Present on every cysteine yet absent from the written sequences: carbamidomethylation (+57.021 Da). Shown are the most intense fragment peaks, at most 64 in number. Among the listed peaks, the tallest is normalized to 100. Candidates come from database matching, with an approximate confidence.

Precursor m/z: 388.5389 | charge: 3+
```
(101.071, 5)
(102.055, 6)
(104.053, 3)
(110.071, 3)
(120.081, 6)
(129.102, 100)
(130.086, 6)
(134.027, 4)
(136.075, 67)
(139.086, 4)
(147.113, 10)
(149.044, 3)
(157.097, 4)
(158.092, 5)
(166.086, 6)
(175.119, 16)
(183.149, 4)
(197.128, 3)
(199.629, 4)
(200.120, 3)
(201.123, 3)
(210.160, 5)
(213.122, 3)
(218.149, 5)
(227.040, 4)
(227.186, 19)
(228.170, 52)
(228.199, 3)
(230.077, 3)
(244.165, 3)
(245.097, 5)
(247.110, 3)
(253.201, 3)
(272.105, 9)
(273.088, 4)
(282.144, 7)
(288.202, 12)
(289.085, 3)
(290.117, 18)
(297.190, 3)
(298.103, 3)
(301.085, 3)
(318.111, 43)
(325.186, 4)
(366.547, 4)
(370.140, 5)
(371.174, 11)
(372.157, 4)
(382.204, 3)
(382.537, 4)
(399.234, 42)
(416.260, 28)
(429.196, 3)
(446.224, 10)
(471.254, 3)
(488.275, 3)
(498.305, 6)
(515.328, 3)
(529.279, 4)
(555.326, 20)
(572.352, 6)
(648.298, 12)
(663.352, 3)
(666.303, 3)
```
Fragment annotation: no assignments
Candidate: no confident match
Neutral mass: 1162.595 Da

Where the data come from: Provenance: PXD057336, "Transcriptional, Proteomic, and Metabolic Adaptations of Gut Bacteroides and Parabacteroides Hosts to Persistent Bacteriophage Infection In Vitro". Protein cleavage by trypsin. The peptide ions were fragmented by HCD; the mass spectrometer was Orbitrap Exploris 480.